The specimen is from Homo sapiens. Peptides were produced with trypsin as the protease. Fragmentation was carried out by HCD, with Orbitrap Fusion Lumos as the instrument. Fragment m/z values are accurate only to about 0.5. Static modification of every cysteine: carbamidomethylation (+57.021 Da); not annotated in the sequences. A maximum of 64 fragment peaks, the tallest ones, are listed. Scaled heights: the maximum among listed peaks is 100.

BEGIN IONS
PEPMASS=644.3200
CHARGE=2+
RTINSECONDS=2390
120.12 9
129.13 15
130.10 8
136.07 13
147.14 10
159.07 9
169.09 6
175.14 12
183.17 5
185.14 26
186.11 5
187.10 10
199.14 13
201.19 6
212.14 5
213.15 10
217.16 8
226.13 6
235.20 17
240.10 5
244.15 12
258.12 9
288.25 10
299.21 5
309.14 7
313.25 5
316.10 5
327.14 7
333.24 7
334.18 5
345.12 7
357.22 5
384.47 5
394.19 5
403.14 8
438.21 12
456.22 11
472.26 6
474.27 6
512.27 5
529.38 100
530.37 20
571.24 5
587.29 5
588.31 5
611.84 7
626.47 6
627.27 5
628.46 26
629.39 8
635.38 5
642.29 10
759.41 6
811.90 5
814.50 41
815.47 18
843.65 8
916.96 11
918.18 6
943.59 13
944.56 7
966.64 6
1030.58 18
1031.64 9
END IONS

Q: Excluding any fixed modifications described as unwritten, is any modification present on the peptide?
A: No, none.

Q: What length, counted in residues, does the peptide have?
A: 12 residues long.

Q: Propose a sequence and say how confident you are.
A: EGASEWVPVSAR
Match confidence: 99%

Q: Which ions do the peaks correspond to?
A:
169.09,b2-H2O
175.14,y1
187.10,b2
240.10,b3-H2O
258.12,b3
327.14,b4-H2O
333.24,y3
345.12,b4
456.22,b5-H2O
472.26,y8²⁺
474.27,b5
512.27,y5-NH3
529.38,y5
530.37,y5 iso1
628.46,y6
629.39,y6 iso1
635.38,p-H2O²⁺
642.29,b6-H2O
759.41,b7
814.50,y7
815.47,y7 iso1
943.59,y8
944.56,y8 iso1
1030.58,y9
1031.64,y9 iso1

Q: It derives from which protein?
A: Myosin-binding protein H (MYBPH, Q13203), residues 112 to 123.

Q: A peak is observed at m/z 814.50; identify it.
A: The annotation at m/z 814.50 is y7, which stands for the last 7 residues (WVPVSAR), charge 1+.

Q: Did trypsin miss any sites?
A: No site was missed.